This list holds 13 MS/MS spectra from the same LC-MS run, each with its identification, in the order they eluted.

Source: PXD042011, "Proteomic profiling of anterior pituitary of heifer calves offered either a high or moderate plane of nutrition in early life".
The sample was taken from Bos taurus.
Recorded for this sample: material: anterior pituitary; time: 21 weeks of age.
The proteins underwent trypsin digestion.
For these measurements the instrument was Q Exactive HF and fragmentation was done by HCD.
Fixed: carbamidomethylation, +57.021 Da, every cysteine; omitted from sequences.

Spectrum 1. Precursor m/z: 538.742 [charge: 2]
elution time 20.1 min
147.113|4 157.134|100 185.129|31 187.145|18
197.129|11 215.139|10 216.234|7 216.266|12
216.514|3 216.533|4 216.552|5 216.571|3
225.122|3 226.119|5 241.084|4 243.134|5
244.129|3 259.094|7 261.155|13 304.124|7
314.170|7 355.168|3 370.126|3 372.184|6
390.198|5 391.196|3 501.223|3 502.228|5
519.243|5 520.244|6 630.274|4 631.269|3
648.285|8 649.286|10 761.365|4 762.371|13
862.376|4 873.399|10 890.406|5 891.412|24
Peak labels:
m/z 261.155: y2
m/z 372.184: y3-H2O
m/z 890.406: y7
m/z 390.198: y3
m/z 761.365: y6
m/z 147.113: y1
m/z 244.129: y2-NH3
First choice: WEAWNENK
Posterior probability: 90%
Also possible: -
Modifications: none | Theoretical neutral mass: 1075.4723 Da | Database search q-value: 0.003 | Protein match: Diazepam-binding inhibitor-like 5 (DBIL5, Q9MZG3)

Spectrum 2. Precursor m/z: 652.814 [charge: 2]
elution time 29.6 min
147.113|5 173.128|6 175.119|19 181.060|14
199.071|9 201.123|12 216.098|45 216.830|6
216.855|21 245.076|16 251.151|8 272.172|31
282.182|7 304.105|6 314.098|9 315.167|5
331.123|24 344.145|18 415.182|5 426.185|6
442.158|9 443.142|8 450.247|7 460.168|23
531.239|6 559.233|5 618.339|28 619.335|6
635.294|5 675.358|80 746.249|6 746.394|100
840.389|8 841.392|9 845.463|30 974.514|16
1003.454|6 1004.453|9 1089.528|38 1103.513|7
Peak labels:
m/z 746.394: y8
m/z 675.358: y7
m/z 216.098: b2
m/z 1089.528: y11
m/z 845.463: y9
m/z 618.339: y6
m/z 331.123: b3
m/z 460.168: b4
m/z 175.119: y1
m/z 344.145: DEV internal
m/z 974.514: y10
m/z 245.076: DE internal
m/z 199.071: b2-NH3
m/z 442.158: b4-H2O
m/z 314.098: b3-NH3
m/z 443.142: b4-NH3
m/z 450.247: y4
m/z 531.239: a5
m/z 559.233: b5
m/z 415.182: DEVA internal
First choice: SQDEVAGPAGFAR
Posterior probability: 99%
Also possible: -
Modifications: none | Theoretical neutral mass: 1303.6157 Da | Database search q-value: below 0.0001 | Protein match: von Willebrand factor A domain-containing protein 2 (VWA2, A0AAA9SUQ2)

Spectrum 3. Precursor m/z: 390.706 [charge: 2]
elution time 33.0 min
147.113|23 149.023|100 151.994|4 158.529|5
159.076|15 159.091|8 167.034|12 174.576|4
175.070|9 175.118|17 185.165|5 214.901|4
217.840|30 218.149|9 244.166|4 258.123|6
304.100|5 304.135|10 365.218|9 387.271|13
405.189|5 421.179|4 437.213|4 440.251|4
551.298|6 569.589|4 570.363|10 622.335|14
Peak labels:
m/z 147.113: y1
m/z 159.076: b2
m/z 622.335: y5
m/z 365.218: y3
m/z 218.149: y2
m/z 159.091: imm(W)
m/z 551.298: y4
m/z 405.189: AWF internal
First choice: SAAWFAK
Posterior probability: 99%
Also possible: -
Modifications: none | Theoretical neutral mass: 779.3966 Da | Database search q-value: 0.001 | Protein match: Dehydrogenase/reductase SDR family member 12 (DHRS12, A6QP05)

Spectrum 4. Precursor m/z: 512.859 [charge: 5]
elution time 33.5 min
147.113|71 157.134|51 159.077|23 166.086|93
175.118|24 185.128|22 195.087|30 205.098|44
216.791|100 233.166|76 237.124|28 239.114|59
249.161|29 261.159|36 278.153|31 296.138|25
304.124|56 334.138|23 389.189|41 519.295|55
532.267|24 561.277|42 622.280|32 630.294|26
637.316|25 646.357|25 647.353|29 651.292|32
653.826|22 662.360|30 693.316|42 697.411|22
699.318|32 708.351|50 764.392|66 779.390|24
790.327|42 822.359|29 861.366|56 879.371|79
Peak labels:
m/z 147.113: y1
m/z 239.114: b2
m/z 519.295: y4
m/z 389.189: y3-NH3
m/z 278.153: y2
m/z 296.138: b3
m/z 532.267: b5
m/z 653.826: y12 2+
First choice: THGVHMVLNHQGRPSGDAFIQMK
Posterior probability: 90%
Also possible: -
Modifications: none | Theoretical neutral mass: 2559.2587 Da | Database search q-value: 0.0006

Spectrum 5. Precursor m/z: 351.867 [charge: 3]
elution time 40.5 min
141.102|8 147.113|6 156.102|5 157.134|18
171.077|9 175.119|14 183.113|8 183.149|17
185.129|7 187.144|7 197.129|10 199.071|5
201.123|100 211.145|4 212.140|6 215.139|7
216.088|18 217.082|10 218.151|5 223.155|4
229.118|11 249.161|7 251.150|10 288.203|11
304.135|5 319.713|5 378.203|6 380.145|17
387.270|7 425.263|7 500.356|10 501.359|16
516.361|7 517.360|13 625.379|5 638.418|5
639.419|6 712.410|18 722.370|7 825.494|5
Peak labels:
m/z 712.410: y6
m/z 175.119: y1
m/z 288.203: y2
m/z 425.263: y3
m/z 825.494: y7
m/z 625.379: y5
First choice: MPLSSIHLR
Posterior probability: 90%
Also possible: -
Modifications: none | Theoretical neutral mass: 1052.5801 Da | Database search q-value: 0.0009

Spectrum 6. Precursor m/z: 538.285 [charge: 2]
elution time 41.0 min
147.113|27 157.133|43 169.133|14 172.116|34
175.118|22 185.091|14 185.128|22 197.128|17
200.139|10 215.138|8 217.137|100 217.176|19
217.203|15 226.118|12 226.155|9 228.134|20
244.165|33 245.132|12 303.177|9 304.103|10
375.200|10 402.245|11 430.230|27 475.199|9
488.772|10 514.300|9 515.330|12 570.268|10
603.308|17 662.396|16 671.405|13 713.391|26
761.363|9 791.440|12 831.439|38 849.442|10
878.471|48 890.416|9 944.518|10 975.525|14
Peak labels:
m/z 217.137: a2
m/z 831.439: y7
m/z 244.165: y2
m/z 147.113: y1
m/z 671.405: y6
m/z 245.132: b2
m/z 944.518: y8
m/z 226.155: y2-H2O
m/z 475.199: CVNT internal
First choice: MLCVNTLPK
Posterior probability: 99%
Also possible: -
Modifications: only the fixed ones | Theoretical neutral mass: 1074.5566 Da | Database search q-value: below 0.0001

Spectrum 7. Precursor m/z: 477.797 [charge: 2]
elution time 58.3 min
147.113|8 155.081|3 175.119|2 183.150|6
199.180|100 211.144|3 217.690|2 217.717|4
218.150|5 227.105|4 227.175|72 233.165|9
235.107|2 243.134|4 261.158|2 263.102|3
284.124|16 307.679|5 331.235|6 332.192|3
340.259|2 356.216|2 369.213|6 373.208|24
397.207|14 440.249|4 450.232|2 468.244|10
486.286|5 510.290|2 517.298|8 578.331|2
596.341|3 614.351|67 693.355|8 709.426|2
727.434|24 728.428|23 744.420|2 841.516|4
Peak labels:
m/z 199.180: a2
m/z 227.175: b2
m/z 373.208: y3
m/z 728.428: y6
m/z 147.113: y1
m/z 183.150: IP-CO internal
m/z 486.286: y4
m/z 227.105: PE internal
m/z 243.134: LE internal
m/z 211.144: IP internal
m/z 340.259: b3
m/z 356.216: LLE internal
First choice: LLLEIPEK
Posterior probability: 98%
Also possible: -
Modifications: none | Theoretical neutral mass: 953.5797 Da | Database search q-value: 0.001 | Protein match: Conserved oligomeric Golgi complex subunit 1 (COG1, E1BK29)

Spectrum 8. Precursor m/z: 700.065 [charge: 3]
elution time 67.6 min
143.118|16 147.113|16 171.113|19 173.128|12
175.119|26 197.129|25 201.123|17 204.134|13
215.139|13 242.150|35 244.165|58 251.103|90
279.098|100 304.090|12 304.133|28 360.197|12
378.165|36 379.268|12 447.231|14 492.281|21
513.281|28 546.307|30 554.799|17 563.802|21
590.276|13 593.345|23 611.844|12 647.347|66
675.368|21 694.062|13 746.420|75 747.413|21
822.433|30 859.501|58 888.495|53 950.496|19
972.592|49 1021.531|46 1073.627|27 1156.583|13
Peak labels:
m/z 746.420: y7
m/z 647.347: y6
m/z 859.501: y8
m/z 888.495: b8
m/z 972.592: y9
m/z 546.307: y5
m/z 513.281: b9 2+
m/z 1073.627: y10
m/z 175.119: y1
m/z 197.129: TL-H2O internal
m/z 563.802: b10 2+
m/z 201.123: LS internal
m/z 554.799: b10-H2O 2+
m/z 447.231: y4
m/z 215.139: TL internal
m/z 694.062: precursor-H2O 3+
m/z 173.128: LS-CO internal
m/z 360.197: y3
First choice: RLSVVFGEHTLLVTVSGQR
Posterior probability: 99%
Also possible: -
Modifications: none | Theoretical neutral mass: 2097.1695 Da | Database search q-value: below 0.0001 | Protein match: Ragulator complex protein LAMTOR4 (LAMTOR4, Q2M2U3)

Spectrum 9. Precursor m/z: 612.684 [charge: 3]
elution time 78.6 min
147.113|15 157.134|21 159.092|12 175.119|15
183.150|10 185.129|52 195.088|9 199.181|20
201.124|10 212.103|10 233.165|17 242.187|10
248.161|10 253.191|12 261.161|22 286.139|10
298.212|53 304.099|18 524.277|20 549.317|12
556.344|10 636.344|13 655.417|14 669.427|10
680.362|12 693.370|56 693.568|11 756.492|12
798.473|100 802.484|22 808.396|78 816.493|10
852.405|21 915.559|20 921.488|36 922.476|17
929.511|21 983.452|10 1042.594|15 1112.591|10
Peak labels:
m/z 808.396: y7
m/z 693.370: y6
m/z 921.488: y8
m/z 802.484: b7
m/z 915.559: b8
m/z 175.119: y1
m/z 655.417: b6
m/z 636.344: y5
m/z 549.317: y4
m/z 556.344: b5
m/z 286.139: LDG internal
First choice: KKADIVFLLDGSINFR
Posterior probability: 99%
Also possible: -
Modifications: none | Theoretical neutral mass: 1835.0305 Da | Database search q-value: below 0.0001 | Protein match: Collagen alpha-3(VI) chain (COL6A3, E1BB91)

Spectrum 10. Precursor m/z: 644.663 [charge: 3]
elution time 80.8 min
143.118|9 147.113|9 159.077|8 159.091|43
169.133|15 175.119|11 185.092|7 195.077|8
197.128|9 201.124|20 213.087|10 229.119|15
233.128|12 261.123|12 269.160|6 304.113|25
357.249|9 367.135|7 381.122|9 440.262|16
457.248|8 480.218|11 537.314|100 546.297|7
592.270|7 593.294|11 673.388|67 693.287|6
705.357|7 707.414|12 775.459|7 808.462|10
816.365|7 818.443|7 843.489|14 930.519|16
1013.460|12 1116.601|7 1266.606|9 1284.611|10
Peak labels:
m/z 673.388: y6
m/z 159.091: imm(W)
m/z 930.519: y9
m/z 843.489: y8
m/z 213.087: b2-H2O
m/z 147.113: y1
m/z 457.248: y9-NH3 2+
m/z 1116.601: y10
m/z 816.365: b7
First choice: ETEPYPVWSGLPSLQTK
Posterior probability: 90%
Also possible: -
Modifications: none | Theoretical neutral mass: 1930.9676 Da | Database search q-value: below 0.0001
Likely interfering peptide: DNHLLGTFDLTGIPPAPR, 3+, precursor 645.34. Ions: y1 175.119, b3 367.135, y4 440.262, b4 480.218, y5 537.314, y7 707.414, y8 808.462, b9 1013.460, b12 1284.611

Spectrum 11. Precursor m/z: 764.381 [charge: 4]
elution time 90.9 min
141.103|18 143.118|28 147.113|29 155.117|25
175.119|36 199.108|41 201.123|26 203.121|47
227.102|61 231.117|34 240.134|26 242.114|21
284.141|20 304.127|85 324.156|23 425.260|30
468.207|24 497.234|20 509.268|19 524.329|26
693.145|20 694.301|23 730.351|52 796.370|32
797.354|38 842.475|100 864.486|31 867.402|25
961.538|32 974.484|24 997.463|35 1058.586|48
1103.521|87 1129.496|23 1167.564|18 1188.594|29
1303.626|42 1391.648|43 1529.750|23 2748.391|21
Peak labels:
m/z 1103.521: b9
m/z 730.351: b6
m/z 1058.586: y9
m/z 1303.626: b11
m/z 175.119: y1
m/z 961.538: y8
m/z 864.486: y7
m/z 425.260: y3
m/z 524.329: y4
m/z 468.207: PPEGS internal
m/z 974.484: b8
m/z 1529.750: b13
m/z 324.156: PEP internal
m/z 242.114: GSP internal
m/z 509.268: y14 3+
First choice: DPVRDFPFELSPEPPEGSPPGPWVLHR
Posterior probability: 90%
Also possible: -
Modifications: none | Theoretical neutral mass: 3053.5036 Da | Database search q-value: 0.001 | Protein match: N-terminal kinase-like protein (SCYL1, A6QLH6)

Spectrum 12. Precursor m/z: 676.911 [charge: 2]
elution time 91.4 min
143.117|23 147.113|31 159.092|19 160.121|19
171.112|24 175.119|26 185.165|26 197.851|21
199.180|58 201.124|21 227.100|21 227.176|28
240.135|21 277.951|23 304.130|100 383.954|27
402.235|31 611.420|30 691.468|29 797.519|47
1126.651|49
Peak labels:
m/z 199.180: a2
m/z 1126.651: y10
m/z 797.519: y7
m/z 611.420: y5
m/z 227.176: b2
m/z 175.119: y1
First choice: ILDDVSVPLLLR
Posterior probability: 90%
Also possible: -
Modifications: none | Theoretical neutral mass: 1351.8075 Da | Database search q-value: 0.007 | Protein match: Ubiquitin specific peptidase 35 (USP35, A0AAA9SJC0)

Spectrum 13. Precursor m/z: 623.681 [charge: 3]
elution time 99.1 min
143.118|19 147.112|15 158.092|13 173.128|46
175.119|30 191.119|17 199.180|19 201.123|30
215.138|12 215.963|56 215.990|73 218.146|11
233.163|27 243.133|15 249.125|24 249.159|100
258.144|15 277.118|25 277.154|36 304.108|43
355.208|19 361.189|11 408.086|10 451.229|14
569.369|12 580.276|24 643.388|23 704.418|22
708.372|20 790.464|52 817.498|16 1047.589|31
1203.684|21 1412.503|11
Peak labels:
m/z 249.159: a2
m/z 277.154: b2
m/z 201.123: y2-NH3
m/z 704.418: y6
m/z 1203.684: y11
m/z 355.208: y3
m/z 817.498: y7
m/z 147.112: y1
m/z 218.146: y2
First choice: YLEFISDAIIHVLHAK
Posterior probability: 90%
Also possible: -
Modifications: none | Theoretical neutral mass: 1868.0196 Da | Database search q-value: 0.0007 | Protein match: Myoglobin (MB, P02192)